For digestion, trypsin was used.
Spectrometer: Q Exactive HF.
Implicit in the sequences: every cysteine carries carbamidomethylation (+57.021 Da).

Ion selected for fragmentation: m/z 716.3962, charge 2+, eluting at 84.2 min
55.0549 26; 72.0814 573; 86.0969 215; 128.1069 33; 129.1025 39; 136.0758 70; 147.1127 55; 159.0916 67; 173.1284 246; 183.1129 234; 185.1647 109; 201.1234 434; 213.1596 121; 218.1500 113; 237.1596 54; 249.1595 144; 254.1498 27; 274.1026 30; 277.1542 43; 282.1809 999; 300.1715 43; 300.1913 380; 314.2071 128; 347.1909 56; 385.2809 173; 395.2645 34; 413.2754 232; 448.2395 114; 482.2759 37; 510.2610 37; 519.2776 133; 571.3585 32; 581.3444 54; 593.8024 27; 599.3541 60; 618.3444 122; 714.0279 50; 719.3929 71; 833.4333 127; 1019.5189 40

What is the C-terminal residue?
K (lysine).

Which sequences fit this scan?
VTVLWNTVATEAK
Match confidence: secure, 99%
Other candidates: nothing close

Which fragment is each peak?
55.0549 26 [n/a]; 72.0814 573 [imm V]; 86.0969 215 [imm L/I]; 128.1069 33 [n/a]; 129.1025 39 [y1-H2O]; 136.0758 70 [n/a]; 147.1127 55 [y1]; 159.0916 67 [imm W]; 173.1284 246 [a2]; 183.1129 234 [b2-H2O]; 185.1647 109 [internal VL-CO]; 201.1234 434 [b2]; 213.1596 121 [internal VL]; 218.1500 113 [y2]; 237.1596 54 [n/a]; 249.1595 144 [n/a]; 254.1498 27 [n/a]; 274.1026 30 [n/a]; 277.1542 43 [n/a]; 282.1809 999 [b3-H2O]; 300.1715 43 [internal LW]; 300.1913 380 [b3]; 314.2071 128 [internal TVL]; 347.1909 56 [y3]; 385.2809 173 [a4]; 395.2645 34 [b4-H2O]; 413.2754 232 [b4]; 448.2395 114 [y4]; 482.2759 37 [n/a]; 510.2610 37 [y9^2]; 519.2776 133 [y5]; 571.3585 32 [a5]; 581.3444 54 [b5-H2O]; 593.8024 27 [n/a]; 599.3541 60 [b5]; 618.3444 122 [y6]; 714.0279 50 [n/a]; 719.3929 71 [y7]; 833.4333 127 [y8]; 1019.5189 40 [y9]